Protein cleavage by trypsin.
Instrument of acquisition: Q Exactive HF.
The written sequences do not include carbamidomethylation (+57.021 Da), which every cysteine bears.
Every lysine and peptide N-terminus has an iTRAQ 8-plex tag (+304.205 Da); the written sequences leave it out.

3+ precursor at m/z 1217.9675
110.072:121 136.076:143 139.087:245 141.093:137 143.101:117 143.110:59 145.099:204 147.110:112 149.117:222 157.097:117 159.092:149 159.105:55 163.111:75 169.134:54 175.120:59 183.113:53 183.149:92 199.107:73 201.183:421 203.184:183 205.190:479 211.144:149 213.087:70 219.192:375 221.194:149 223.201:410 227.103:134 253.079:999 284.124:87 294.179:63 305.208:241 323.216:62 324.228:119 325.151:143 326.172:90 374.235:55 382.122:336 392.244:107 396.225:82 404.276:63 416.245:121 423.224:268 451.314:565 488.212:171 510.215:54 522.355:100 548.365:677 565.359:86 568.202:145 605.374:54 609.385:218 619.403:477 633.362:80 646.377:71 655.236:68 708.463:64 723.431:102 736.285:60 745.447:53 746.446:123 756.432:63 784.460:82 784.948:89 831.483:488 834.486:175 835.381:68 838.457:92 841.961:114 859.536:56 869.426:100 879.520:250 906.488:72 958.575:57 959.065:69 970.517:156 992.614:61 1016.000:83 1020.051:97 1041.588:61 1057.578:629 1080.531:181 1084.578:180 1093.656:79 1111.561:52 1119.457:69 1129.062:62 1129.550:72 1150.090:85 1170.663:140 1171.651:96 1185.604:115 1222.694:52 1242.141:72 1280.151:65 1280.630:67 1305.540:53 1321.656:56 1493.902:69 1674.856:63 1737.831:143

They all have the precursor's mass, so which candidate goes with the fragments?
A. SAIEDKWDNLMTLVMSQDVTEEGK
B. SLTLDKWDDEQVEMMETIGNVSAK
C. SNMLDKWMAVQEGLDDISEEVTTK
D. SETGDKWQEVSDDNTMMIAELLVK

The answer is B. Matched fragment ions of the b and y series: 2 for A, 18 for B, 3 for C and 2 for D.

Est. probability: 0.99
Explained peaks: W immonium at 159.092, b(1) at 392.244, y(1) at 451.314, y(2) at 522.355, y(3) at 609.385, y(4) at 708.463, b(8)^2 at 784.460, b(5) at 834.486, b(9)^2 at 841.961, y(6) at 879.520, b(10)^2 at 906.488, b(11)^2 at 970.517, y(7) at 992.614, b(12)^2 at 1020.051, b(13)^2 at 1084.578, y(8) at 1093.656, b(14)^2 at 1150.090, y(9) at 1222.694, b(16)^2 at 1280.151, b(17)-18^2 at 1321.656